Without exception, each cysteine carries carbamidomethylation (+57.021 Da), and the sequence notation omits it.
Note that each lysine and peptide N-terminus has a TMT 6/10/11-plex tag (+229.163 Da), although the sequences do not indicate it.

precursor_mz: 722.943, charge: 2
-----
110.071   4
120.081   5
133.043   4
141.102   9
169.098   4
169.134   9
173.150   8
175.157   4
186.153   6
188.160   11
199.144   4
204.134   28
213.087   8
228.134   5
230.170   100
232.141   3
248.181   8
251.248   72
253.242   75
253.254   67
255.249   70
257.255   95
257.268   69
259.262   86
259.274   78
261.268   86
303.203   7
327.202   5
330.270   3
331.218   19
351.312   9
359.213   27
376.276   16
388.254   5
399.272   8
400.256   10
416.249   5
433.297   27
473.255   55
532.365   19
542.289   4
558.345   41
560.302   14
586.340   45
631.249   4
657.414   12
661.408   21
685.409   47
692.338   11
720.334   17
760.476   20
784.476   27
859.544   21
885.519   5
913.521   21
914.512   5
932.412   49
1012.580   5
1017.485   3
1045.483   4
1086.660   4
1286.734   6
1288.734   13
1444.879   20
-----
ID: ENIVVEVGK (prob. 0.99)
Modified residues: only the fixed ones | Matched intensity: 36% | Bond coverage: 8 of 8 | Protein match: G-protein coupled receptors family 2 profile 2 domain-containing protein (MGAL_10B036646, A0A8B6GVY5) | Residues: 120-128 | Protein's organism: Mytilus galloprovincialis | Neutral mass: 1443.871 Da
Annotation:
- 376.276: y1
- 433.297: y2
- 532.365: y3
- 661.408: y4
- 760.476: y5
- 859.544: y6
- 359.213: b1
- 473.255: b2
- 586.340: b3
- 685.409: b4
- 784.476: b5
- 913.521: b6
- 1012.580: b7
- 331.218: a1
- 558.345: a3
- 657.414: a4
- 885.519: a6
- 1444.879: precursor
- 327.202: internal NIV
- 230.170: intact tag

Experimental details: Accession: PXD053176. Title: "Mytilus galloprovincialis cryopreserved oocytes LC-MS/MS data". organism=Mytilus galloprovincialis. Experimental condition: material: oocytes; multiplexed conditions: seawater control, DMSO 1.5 M, ethylene glycol 1.5 M, each cryoprotectant with flash freezing or monitored slow freezing; fraction: 4. Proteins were proteolysed with trypsin. Tandem mass spectra were obtained on LTQ Orbitrap Elite.